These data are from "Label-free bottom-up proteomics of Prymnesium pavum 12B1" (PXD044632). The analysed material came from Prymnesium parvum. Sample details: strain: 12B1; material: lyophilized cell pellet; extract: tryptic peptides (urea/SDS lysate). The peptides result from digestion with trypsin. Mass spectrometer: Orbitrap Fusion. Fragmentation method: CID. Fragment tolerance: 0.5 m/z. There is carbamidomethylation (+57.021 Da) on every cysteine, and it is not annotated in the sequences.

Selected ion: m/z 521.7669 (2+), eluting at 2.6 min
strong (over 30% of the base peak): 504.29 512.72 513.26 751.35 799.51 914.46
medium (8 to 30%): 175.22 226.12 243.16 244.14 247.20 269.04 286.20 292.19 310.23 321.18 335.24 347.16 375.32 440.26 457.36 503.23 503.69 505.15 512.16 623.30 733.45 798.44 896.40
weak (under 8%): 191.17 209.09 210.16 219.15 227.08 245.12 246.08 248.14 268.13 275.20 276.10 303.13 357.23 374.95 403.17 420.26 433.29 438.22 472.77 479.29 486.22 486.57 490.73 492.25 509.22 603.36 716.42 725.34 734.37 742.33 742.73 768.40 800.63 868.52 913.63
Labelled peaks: y2 310.23; y3 438.22; y4 509.22; y5 623.30; y6 751.35; y7 914.46; b2 292.19; b6 733.45; b7 896.40; y4-NH3 492.25; b2-NH3 275.20; b3-NH3 403.17; b6-NH3 716.42; prec-H2O^2+ 513.26
Hits:
- KYQNAQYK, very high, 99%
Modifications: none | Explained intensity: 38% | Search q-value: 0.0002 | Residues the ladder does not order: none